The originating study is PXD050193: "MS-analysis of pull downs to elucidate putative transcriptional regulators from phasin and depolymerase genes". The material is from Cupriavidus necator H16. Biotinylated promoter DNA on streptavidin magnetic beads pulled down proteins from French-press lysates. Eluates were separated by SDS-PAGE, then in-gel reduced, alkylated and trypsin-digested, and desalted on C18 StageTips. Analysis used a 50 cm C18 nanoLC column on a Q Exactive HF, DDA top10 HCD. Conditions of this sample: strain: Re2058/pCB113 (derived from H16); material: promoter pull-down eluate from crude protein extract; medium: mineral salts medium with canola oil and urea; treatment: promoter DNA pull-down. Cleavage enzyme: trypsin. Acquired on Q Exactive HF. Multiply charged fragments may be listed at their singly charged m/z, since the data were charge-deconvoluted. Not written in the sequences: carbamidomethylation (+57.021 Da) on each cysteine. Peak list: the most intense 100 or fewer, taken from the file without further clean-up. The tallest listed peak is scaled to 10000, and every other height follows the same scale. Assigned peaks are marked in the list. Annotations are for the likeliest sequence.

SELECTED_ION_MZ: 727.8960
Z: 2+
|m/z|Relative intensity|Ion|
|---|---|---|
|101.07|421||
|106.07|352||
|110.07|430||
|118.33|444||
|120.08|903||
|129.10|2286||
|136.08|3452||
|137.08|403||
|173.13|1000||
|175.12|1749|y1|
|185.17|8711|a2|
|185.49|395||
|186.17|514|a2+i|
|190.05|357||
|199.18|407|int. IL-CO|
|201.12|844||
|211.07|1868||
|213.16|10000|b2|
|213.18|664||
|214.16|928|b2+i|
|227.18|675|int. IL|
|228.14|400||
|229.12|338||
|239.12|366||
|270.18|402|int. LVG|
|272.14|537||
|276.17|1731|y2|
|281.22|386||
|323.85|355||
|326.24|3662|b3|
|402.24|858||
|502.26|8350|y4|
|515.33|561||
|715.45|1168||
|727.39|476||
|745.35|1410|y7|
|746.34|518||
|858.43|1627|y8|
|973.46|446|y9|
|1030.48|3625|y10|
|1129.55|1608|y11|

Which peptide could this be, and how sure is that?
1. VILVGN(+0.98)LGADPETR, 99%

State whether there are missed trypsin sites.
The peptide contains none.

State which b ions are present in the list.
b2 and b3.

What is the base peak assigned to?
The identity of the m/z 213.16 peak is b2: the first 2 residues (VI), charge 1+.

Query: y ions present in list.
y1, y2, y4, y7, y8, y9, y10 and y11.